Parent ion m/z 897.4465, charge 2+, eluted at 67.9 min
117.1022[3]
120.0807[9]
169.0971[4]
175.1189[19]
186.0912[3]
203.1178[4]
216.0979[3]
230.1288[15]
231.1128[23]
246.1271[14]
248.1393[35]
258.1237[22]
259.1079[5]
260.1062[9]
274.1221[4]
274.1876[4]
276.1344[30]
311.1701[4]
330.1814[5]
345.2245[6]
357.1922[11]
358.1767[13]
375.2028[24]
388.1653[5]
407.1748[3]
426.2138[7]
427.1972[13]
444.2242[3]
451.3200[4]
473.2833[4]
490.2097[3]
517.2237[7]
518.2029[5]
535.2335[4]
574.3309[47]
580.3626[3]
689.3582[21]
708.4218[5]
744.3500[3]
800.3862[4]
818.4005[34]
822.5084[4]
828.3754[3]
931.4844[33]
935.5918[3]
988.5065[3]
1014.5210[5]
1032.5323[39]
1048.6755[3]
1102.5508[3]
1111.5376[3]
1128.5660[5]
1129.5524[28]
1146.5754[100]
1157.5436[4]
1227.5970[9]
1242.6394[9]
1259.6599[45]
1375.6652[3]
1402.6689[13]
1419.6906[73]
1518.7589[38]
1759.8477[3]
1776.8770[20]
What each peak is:
mz,ion
120.0807,imm. F
175.1189,y1
216.0979,internal NT
246.1271,internal C[+57.0215]I-28
248.1393,a2
258.1237,b2-18
259.1079,b2-17
260.1062,internal VC[+57.0215]
274.1221,internal C[+57.0215]I
274.1876,y2
276.1344,b2
345.2245,y3
357.1922,b3-18
358.1767,b3-17
375.2028,b3
388.1653,internal C[+57.0215]IN
407.1748,internal FVC[+57.0215]
473.2833,y4
517.2237,b4-18
518.2029,b4-17
535.2335,b4
574.3309,y5
689.3582,y6
744.3500,b6-18
800.3862,y7-18
818.4005,y7
931.4844,y8
1014.5210,y9-18
1032.5323,y9
1128.5660,y10-18
1129.5524,y10-17
1146.5754,y10
1242.6394,y11-17
1259.6599,y11
1402.6689,y12-17
1419.6906,y12
1518.7589,y13
What it could be:
- QFVC[+57.0215]INTLEDTQAVR	99%
Modifications: carbamidomethylation on C4
Mass error: +0.4 ppm
Bond coverage: 13 of 14
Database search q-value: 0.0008
Protein: WD repeat domain 47 (Wdr47, G3V9M3)
Protein positions: 605-619
Species: Rattus norvegicus
Measured neutral mass: 1792.878 Da
Residues the ladder does not order: Q1-F2

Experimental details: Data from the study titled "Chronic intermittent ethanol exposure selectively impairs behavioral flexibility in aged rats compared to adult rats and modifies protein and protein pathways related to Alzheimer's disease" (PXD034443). The origin of the sample is Rattus norvegicus. Sample conditions: material: hippocampus; time: young adult (8 weeks old at start); tmt mix: ethanol gavage and water gavage rats; fraction: 11. The peptides come from proteins digested with trypsin. Acquired on Q Exactive HF.